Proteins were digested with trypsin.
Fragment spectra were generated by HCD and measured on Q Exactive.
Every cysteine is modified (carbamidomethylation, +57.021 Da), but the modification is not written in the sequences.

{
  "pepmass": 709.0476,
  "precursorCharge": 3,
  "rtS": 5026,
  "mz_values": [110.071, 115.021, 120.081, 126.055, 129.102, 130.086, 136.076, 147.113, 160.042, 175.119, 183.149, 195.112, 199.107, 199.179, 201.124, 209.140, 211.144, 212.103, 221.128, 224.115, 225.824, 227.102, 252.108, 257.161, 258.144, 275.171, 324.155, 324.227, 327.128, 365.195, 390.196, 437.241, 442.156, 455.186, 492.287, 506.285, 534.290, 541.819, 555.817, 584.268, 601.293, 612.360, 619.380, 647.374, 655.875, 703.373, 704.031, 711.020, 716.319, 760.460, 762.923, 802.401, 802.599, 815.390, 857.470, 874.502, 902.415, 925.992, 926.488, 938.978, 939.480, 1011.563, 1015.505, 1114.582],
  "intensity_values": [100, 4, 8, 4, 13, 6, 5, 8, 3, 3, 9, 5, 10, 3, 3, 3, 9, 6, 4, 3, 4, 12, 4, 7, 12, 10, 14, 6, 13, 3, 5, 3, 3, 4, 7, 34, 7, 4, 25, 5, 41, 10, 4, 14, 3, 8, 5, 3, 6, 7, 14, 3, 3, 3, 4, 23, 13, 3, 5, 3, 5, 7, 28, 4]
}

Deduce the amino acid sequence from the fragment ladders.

Precursor at m/z 709.0476 and 3+, hence neutral mass 2124.121 Da.

Here is the y series, read from the C-terminus and starting from water plus a proton (19.018):
y1 147.113: +128.095 = K
y2 275.171: +128.058 = Q
y3 390.196: +115.025 = D
y5 601.293: +211.097 = a gap that could be N + P
y6 716.319: +115.026 = D
y7 815.390: +99.071 = V
y8 902.415: +87.025 = S
y9 1015.505: +113.090 = L/I
y10 1114.582: +99.077 = V
Subtract the last y ion from the whole peptide (MH+): 1010.55 = a gap, left open

We read the b series from the N-terminus, starting from a proton (1.007):
b2 195.112: +194.105 = perhaps P + P
b3 324.155: +129.043 = E
b5 534.290: +210.135 = a gap that could be L/I + P
b6 647.374: +113.084 = L/I
b7 760.460: +113.086 = L/I
b8 874.502: +114.042 = N
b9 1011.563: +137.061 = H

Combined: (194.105 Da)E(210.135 Da)LLNHVLSVD(211.097 Da)DQK. These steps give only the mass of each gap. L is written for L/I.

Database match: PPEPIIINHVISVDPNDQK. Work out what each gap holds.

Gap 194.105 -> PP (194.106)
Gap 210.135 -> PI (210.137)
Gap 211.097 -> PN (211.096)
The whole peptide comes to 2124.122 Da, against 2124.121 measured.

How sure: 99%
Fragment assignments:
- 110.071: Imm-H
- 129.102: y1-H2O
- 130.086: y1-NH3
- 147.113: y1
- 183.149: int(PI-CO)
- 195.112: b2
- 199.107: int(PE-CO)
- 201.124: int(IS)
- 211.144: int(PI)
- 212.103: int(PN)
- 224.115: int(NH-CO)
- 227.102: int(PE)
- 252.108: int(NH)
- 257.161: y2-H2O
- 258.144: y2-NH3
- 275.171: y2
- 324.155: b3
- 324.227: int(PII)
- 327.128: int(DPN)
- 365.195: int(INH)
- 390.196: y3
- 437.241: int(PEPI)
- 442.156: int(DPND)
- 455.186: int(PNDQ)
- 506.285: b9²⁺
- 534.290: b5
- 555.817: b10²⁺
- 584.268: y5-NH3
- 601.293: y5
- 612.360: b11²⁺
- 619.380: a6
- 647.374: b6
- 655.875: b12²⁺
- 703.373: prec-NH3³⁺
- 716.319: y6
- 760.460: b7
- 762.923: b14²⁺
- 815.390: y7
- 857.470: b8-NH3
- 874.502: b8
- 902.415: y8
- 925.992: b17²⁺
- 926.488: b17²⁺ iso1
- 1011.563: b9
- 1015.505: y9
- 1114.582: y10